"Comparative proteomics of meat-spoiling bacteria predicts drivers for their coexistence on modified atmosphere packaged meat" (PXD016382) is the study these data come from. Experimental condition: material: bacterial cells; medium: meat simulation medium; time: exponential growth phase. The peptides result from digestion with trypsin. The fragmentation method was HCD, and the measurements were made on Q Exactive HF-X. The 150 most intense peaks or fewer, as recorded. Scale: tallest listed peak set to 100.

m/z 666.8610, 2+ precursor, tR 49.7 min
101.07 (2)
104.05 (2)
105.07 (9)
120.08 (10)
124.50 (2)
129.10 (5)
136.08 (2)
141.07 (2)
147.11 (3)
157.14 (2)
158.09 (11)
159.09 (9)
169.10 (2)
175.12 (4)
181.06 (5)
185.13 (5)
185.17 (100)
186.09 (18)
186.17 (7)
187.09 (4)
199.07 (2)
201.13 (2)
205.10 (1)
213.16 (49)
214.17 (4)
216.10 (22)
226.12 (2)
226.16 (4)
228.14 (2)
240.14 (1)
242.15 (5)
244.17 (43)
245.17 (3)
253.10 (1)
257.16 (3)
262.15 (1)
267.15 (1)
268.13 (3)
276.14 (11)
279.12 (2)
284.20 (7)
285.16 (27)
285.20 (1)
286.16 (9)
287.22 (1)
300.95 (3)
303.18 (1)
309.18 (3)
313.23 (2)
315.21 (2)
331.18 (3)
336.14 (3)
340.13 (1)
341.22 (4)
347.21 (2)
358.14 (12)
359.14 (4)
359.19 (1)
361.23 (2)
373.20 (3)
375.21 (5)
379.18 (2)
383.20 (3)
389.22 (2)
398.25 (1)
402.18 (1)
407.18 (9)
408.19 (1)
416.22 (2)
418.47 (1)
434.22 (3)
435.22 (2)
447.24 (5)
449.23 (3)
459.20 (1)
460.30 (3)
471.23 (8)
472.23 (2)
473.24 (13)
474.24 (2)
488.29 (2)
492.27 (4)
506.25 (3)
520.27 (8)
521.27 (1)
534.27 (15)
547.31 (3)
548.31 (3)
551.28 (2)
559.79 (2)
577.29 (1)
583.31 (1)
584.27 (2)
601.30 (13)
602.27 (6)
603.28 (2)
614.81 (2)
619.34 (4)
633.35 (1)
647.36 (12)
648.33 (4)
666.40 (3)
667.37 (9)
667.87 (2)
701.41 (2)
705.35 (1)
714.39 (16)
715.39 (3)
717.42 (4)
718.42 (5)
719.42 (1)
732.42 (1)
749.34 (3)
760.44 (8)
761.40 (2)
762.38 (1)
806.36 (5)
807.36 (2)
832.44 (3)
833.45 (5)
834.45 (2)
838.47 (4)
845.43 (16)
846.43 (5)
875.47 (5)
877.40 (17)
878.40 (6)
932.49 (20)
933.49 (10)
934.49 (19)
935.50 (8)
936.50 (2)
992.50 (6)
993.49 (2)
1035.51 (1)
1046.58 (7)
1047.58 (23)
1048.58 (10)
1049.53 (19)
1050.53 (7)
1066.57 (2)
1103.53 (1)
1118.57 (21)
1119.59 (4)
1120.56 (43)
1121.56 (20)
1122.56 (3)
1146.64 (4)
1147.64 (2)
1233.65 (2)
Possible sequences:
1. VIAGFMIQGGDPK [0.99]
Modified residues: none
Molecular formula: C60H97N15O17S
Calculated monoisotopic mass: 1331.6908 Da
Precursor mass error: +12.5 ppm
Matched intensity: 54%
Backbone bonds with an ion: 11 of 12
Precursor neutral mass: 1331.707 Da
Stretches of unproven order: G10-D11
Peak identities:
mz,ion
101.07,immonium Q
104.05,immonium M
120.08,immonium F
129.10,y1-H2O
147.11,y1
157.14,IA-CO internal
158.09,QG-CO internal
185.13,IA internal
185.17,a2
186.09,QG internal
186.17,a2+i
187.09,QG internal+i
205.10,GF internal
213.16,b2
214.17,b2+i
226.16,y2-H2O
242.15,IQ internal
244.17,y2
245.17,y2+i
276.14,AGF internal
279.12,FM internal
284.20,b3
313.23,a4
336.14,GFM internal
341.22,b4
358.14,QGGD internal
359.14,QGGD internal+i
373.20,MIQ internal
389.22,IAGF internal
407.18,AGFM internal
408.19,AGFM internal+i
416.22,y4
449.23,GFMI internal
460.30,a5
473.24,y5
474.24,y5+i
488.29,b5
520.27,FMIQ internal
521.27,FMIQ internal+i
584.27,y6-NH3
601.30,y6
619.34,b6
714.39,y7
715.39,y7+i
732.42,b7
845.43,y8
846.43,y8+i
992.50,y9
1049.53,y10
1050.53,y10+i
1103.53,y11-NH3
1120.56,y11
1121.56,y11+i
1122.56,y11+2i
1233.65,y12
Looks chimeric with: SQWGDLLSGQSR [z=2] - y1 175.12, b2 216.10, y2 262.15, b3 402.18, y4 447.24, b4 459.20, y5 534.27, y6 647.36, y7 760.44, y8 875.47, y9 932.49, y10 1118.57